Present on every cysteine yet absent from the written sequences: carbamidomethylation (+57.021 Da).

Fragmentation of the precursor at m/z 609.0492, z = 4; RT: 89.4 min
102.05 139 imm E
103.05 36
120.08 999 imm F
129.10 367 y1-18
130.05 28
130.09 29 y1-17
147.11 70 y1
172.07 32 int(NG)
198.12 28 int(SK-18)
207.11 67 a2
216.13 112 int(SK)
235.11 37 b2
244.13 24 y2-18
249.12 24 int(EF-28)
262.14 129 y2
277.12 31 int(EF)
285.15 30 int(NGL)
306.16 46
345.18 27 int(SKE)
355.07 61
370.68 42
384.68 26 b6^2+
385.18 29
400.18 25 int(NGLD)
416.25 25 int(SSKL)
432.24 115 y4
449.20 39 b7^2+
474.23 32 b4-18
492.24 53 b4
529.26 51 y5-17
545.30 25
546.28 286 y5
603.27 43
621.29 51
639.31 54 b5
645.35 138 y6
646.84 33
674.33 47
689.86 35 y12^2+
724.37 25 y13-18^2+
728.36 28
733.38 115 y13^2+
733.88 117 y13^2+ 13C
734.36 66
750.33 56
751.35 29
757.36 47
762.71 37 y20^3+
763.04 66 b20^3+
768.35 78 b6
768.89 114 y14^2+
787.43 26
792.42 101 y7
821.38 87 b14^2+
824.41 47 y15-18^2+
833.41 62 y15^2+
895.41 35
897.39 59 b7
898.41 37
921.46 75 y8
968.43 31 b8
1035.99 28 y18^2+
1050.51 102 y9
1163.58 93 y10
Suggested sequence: FSKEFEEASSKLEEFVNGLDK (99%)
Calculated mass: 2432.1747 Da
Explained intensity: 85%
From protein: Regulation of nuclear pre-mRNA domain-containing protein 2 (RPRD2, Q5VT52)
Residues: 239-259
Taxon: Homo sapiens

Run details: The sample was sourced from Homo sapiens. The sample: extract: whole proteome; method: triplex SILAC (light/medium/heavy), basic reversed-phase fractionation, Q Exactive; silac mix: light lenalidomide 1 uM, medium lenalidomide 10 uM, heavy DMSO; fraction: 22. The peptides come from proteins digested with trypsin. Precursors were fragmented using HCD.